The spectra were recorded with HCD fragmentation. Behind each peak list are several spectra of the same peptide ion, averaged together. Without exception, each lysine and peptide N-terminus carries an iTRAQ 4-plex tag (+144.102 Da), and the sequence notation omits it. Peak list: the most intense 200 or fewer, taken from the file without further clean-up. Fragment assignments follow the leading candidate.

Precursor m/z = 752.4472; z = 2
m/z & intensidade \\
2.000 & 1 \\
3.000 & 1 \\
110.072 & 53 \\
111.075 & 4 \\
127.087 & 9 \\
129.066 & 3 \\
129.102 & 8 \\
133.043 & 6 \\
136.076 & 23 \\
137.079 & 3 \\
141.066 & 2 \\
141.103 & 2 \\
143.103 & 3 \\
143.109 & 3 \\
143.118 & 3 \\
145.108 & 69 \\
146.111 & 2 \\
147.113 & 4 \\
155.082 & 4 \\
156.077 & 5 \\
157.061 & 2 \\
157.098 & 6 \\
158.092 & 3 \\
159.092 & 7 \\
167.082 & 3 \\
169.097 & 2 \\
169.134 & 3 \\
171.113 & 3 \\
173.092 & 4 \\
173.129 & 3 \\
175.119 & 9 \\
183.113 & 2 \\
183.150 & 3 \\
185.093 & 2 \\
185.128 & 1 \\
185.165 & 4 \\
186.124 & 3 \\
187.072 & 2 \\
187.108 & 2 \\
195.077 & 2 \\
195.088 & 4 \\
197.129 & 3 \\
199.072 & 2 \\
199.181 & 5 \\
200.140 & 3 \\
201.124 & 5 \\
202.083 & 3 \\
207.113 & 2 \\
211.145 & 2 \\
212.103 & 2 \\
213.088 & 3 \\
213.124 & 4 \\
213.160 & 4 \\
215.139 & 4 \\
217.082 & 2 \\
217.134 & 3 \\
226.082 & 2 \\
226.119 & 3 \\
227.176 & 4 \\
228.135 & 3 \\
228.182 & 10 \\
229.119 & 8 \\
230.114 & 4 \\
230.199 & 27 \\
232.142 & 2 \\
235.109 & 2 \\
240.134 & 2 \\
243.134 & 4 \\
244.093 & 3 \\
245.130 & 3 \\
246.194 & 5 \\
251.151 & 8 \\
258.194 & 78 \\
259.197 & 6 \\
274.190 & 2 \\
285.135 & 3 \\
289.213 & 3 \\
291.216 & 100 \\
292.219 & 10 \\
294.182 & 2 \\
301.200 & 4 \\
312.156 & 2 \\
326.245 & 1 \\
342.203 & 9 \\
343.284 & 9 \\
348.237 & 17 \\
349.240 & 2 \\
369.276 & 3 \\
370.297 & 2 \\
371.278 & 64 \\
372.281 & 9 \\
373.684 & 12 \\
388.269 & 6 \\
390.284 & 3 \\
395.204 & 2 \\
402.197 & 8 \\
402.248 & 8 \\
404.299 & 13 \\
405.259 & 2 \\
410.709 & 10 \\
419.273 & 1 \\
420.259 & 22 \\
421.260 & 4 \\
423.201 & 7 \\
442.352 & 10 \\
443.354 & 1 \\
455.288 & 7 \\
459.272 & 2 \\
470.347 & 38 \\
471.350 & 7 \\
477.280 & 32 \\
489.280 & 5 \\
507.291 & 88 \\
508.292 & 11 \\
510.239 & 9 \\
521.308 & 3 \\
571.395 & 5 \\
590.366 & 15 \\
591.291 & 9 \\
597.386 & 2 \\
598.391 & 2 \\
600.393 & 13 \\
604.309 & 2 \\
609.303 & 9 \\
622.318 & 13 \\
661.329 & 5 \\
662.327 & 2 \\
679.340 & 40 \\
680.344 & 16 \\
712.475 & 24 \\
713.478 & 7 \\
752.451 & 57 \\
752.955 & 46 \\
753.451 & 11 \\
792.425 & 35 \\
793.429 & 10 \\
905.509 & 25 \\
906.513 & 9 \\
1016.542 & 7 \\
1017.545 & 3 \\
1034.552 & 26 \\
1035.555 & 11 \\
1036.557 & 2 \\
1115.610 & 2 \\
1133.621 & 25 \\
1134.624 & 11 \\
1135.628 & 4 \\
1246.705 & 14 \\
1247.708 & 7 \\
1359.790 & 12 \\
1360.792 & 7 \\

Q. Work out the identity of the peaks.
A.
291.216,y1
507.291,y3
258.194,b1
145.108,intact tag
371.278,b2
752.451,precursor 2+
752.955,precursor 2+ isotope
679.340,y5
470.347,b3
792.425,y6
230.199,a1
1034.552,y8
905.509,y7
1133.621,y9
712.475,b5
420.259,y2
680.344,y5 isotope
1246.705,y10
622.318,y4
1134.624,y9 isotope
508.292,y3 isotope
1035.555,y8 isotope
753.451,precursor 2+ 2nd isotope
793.429,y6 isotope
442.352,a3
292.219,y1 isotope
372.281,b2 isotope
906.513,y7 isotope
343.284,a2
342.203,int IVE
229.119,int VE
402.248,y2-H2O
713.478,b5 isotope
471.350,b3 isotope
455.288,int IVEL
1016.542,y8-H2O
1247.708,y10 isotope
259.197,b1 isotope
489.280,y3-H2O
201.124,int VE-CO
199.181,int LI-CO
661.329,y5-H2O
243.134,int EL
227.176,int LI
1135.628,y9 2nd isotope
421.260,y2 isotope
215.139,int EL-CO
213.160,int IV
185.165,int IV-CO
1017.545,y8-H2O isotope
143.118,int IG-CO
171.113,int IG
274.190,y1-NH3
217.082,int SE
604.309,y4-H2O
199.072,int SE-H2O
1115.610,y9-H2O
146.111,intact tag isotope
1036.557,y8 2nd isotope
662.327,y5-H2O isotope
443.354,a3 isotope

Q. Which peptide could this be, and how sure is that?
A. LIVELIGDSEK
Reliability: 0.99

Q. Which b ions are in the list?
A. b1, b2, b3 and b5.

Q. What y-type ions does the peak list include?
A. y1, y2, y3, y4, y5, y6, y7, y8, y9 and y10.